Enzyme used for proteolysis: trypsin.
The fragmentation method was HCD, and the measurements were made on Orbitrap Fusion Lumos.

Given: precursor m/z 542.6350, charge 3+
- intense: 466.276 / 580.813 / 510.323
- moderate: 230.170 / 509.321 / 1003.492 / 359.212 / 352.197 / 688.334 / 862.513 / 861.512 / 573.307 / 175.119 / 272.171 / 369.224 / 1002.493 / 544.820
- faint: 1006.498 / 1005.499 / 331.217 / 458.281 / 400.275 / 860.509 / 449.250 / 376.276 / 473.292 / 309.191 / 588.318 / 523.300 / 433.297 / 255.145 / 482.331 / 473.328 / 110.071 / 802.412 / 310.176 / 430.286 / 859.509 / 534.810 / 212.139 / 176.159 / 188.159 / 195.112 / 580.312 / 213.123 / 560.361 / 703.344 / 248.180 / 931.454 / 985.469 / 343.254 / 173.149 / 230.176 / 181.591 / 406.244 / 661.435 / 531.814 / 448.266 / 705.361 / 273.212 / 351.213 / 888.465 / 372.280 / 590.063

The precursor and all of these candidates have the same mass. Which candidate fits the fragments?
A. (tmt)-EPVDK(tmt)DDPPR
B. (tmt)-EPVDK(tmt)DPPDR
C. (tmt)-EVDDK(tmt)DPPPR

Answer: C ((tmt)-EVDDK(tmt)DPPPR).

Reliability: 99%
Marked peaks:
m/z 175.12: y1+
m/z 195.11: internal PP
m/z 230.17: tag ion
m/z 255.15: y2-NH3+
m/z 272.17: y2+
m/z 331.22: a1+
m/z 351.21: y3-H2O+
m/z 352.20: y3-NH3+
m/z 359.21: b1+
m/z 369.22: y3+
m/z 430.29: a2+
m/z 448.27: y4-H2O+
m/z 449.25: y4-NH3+
m/z 458.28: b2+
m/z 466.28: y4+
m/z 473.29: internal DK(tmt)
m/z 523.30: b5++
m/z 573.31: b3+
m/z 580.81: b6++
m/z 588.32: internal DDK(tmt)
m/z 688.33: b4+
m/z 703.34: internal DDK(tmt)D